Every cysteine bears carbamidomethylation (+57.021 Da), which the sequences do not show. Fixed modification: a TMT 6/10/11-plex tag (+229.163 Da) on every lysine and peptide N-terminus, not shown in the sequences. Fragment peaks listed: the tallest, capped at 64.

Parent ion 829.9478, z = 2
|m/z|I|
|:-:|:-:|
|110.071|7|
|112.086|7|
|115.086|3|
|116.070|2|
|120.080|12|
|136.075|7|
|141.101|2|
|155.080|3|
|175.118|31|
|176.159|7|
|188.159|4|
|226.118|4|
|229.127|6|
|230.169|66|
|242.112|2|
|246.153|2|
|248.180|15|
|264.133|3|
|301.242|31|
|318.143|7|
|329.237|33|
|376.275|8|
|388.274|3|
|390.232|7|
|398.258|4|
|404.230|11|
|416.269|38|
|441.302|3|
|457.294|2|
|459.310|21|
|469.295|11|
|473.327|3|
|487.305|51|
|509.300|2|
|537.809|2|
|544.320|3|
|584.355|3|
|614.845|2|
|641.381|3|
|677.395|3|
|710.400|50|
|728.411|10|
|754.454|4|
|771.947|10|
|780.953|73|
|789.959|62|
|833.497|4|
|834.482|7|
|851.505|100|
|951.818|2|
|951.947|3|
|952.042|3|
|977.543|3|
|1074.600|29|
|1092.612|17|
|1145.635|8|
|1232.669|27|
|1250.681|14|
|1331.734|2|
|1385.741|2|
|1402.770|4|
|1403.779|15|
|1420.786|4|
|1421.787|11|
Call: VSAPGS[Phospho]PPLGAGLAR
Confidence in the match: about even
Could also be: VSAPGS[Phospho]PPLAGGLAR, less likely
The order of two neighbouring residues is in doubt.
Measured neutral mass: 1657.881 Da
Annotation (best match):
  175.118 y(1)
  246.153 y(2)
  544.320 y(6)
  754.454 y(8)
  851.505 y(9)
  329.237 b(1)
  416.269 b(2)
  487.305 b(3)
  584.355 b(4)
  641.381 b(5)
  229.127 y(2)-17
  834.482 y(9)-17
  977.543 y(11)-98
  537.809 y(12)-98^2+
  1232.669 y(14)-98
  398.258 b(2)-18
  469.295 b(3)-18
  710.400 b(6)-98
  1074.600 b(10)-98
  301.242 a(1)
  388.274 a(2)
  459.310 a(3)
  780.953 precursor-98^2+
  155.080 int. PG
  226.118 int. APG
  112.086 immonium R-17
  230.169 whole tag

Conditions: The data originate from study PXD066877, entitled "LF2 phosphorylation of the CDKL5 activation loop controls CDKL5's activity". Taxonomy: Chlamydomonas reinhardtii. Conditions of this sample: method: TMT 6-plex, Q Exactive Plus. Digestion enzyme: trypsin. Fragmentation type: HCD.